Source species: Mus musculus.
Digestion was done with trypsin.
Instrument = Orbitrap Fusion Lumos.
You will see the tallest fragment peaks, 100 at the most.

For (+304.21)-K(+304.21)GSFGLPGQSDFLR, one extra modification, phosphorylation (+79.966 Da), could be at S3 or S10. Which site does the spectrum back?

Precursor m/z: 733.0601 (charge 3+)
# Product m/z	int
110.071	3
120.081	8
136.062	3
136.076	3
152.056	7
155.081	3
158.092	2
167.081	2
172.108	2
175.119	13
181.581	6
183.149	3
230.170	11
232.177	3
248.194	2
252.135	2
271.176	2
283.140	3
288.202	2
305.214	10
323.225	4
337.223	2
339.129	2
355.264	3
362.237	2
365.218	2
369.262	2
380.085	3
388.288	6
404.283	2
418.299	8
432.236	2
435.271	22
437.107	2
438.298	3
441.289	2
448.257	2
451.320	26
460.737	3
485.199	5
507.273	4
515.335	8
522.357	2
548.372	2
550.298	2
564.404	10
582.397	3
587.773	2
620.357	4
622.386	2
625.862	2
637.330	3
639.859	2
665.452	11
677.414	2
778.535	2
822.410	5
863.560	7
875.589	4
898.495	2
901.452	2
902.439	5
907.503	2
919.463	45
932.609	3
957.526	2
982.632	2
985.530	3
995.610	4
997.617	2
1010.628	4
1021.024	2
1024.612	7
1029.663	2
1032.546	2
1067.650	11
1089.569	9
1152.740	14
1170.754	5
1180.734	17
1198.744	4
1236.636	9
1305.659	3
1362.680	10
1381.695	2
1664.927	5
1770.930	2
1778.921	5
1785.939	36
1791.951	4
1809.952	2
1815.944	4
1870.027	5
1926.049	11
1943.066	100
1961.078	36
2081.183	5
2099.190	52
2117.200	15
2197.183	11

There is a fit between y8 at 919.463, y10 at 1089.569 and y11 at 1236.636 and S3, and none between y8 at 919.463, y10 at 1089.569 and y11 at 1236.636 and S10. The modification is on S3: (+304.21)-K(+304.21)GS(+79.97)FGLPGQSDFLR.

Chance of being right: 99%
Peak identities: 919.463: y8 | 435.271: y3 | 1180.734: b6-H3PO4 | 175.119: y1 | 1067.650: b5-H3PO4 | 305.214: whole tag | 1362.680: y13-H3PO4 | 1089.569: y10 | 1236.636: y11 | 120.081: immonium F | 863.560: b3-H3PO4 | 902.439: y8-NH3 | 485.199: int. PGQSD | 1664.927: b11-H3PO4 | 822.410: y7 | 1010.628: b4-H3PO4 | 1305.659: y12-H3PO4 | 283.140: int. PGQ | 637.330: y5 | 550.298: y4 | 288.202: y2 | 369.262: b1++ | 158.092: y1-NH3 | 1032.546: y9 | 271.176: y2-NH3 | 639.859: b6++ | 901.452: y8-H2O